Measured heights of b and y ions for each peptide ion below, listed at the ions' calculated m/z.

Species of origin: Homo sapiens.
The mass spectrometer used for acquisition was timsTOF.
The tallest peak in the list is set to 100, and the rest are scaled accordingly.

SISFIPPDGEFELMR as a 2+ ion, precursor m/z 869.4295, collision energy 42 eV
288.16 16 b3+
419.24 41 y3+
435.22 100 b4+
548.29 44 y4+
548.31 41 b5+
695.35 20 y5+
881.42 56 y7+
996.45 35 y8+
1093.50 19 y9+
1190.55 30 y10+
1190.57 44 b11+
1303.64 29 y11+

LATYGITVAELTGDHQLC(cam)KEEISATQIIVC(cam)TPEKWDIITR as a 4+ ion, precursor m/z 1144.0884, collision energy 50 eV
286.18 56 b3+
502.33 75 y4+
506.26 69 b5+
579.32 53 y9++
619.34 100 b6+
720.39 24 b7+
803.44 43 y6+
819.46 50 b8+
835.92 55 b16++
872.48 91 y14++
892.46 42 b17++
1019.54 51 b10+
1418.71 44 y11+
1516.28 23 y25++

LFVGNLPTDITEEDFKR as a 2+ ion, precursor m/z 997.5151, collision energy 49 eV
261.16 34 b2+
303.21 63 y2+
360.23 36 b3+
417.25 30 b4+
450.28 89 y3+
531.29 46 b5+
565.31 44 y4+
644.38 100 b6+
694.35 34 y5+
741.43 31 b7+
823.39 16 y6+
924.44 82 y7+
957.50 21 b9+
1037.53 34 y8+
1070.59 65 b10+
1152.55 49 y9+
1253.60 6 y10+
1350.65 73 y11+
1577.78 31 y13+
1634.80 23 y14+

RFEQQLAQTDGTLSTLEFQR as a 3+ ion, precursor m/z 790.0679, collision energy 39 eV
303.18 33 y2+
304.18 28 b2+
433.22 29 b3+
437.23 62 b7++
450.25 72 y3+
497.27 19 y8++
551.79 46 b9++
561.28 100 b4+
579.29 52 y4+
637.81 31 b11++
688.33 51 b12++
689.34 32 b5+
692.37 53 y5+
748.37 31 y13++
793.42 44 y6+
802.42 74 b6+
840.43 30 y15++
873.46 30 b7+
880.45 47 y7+
993.54 25 y8+
1001.52 35 b8+
1102.56 33 b9+
1151.61 16 y10+
1217.59 23 b10+
1266.63 23 y11+
1367.68 17 y12+
1566.78 13 y14+

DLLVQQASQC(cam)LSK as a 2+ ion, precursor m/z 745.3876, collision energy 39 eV
229.12 29 b2+
234.14 13 y2+
342.20 100 b3+
347.23 8 y3+
441.27 37 b4+
507.26 36 y4+
569.33 15 b5+
635.32 15 y5+
697.39 16 b6+
722.35 68 y6+
768.43 20 b7+
793.39 68 y7+
855.46 10 b8+
921.45 67 y8+
983.52 3 b9+
1049.50 68 y9+
1143.55 8 b10+
1148.57 26 y10+
1261.66 10 y11+

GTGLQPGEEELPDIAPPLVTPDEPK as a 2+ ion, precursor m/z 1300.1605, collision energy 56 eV
244.17 76 y2+
329.18 70 b4+
373.21 78 y3+
457.24 100 b5+
554.29 68 b6+
585.29 61 y5+
686.34 59 y6+
740.36 93 b8+
785.40 32 y7+
869.40 47 b9+
995.54 63 y9+
998.44 42 b10+
1092.59 47 y10+
1111.53 59 b11+
1163.63 62 y11+
1208.58 46 b12+
1323.61 60 b13+
1436.69 91 b14+
1488.79 21 y14+
1507.73 54 b15+

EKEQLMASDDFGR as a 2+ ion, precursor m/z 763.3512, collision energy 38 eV
379.21 82 y3+
387.19 27 b3+
494.24 58 y4+
515.25 45 b4+
609.26 31 y5+
628.33 54 b5+
696.29 16 y6+
759.37 23 b6+
767.33 54 y7+
830.41 100 b7+
898.37 44 y8+
917.44 29 b8+
1011.46 41 y9+
1139.52 29 y10+
1268.56 31 y11+
1294.56 35 b11+

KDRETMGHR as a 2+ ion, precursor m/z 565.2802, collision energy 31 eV
369.20 61 y3+
400.23 66 b3+
500.24 30 y4+
529.27 100 b4+
601.29 47 y5+
730.33 60 y6+
818.38 56 b7+
955.44 50 b8+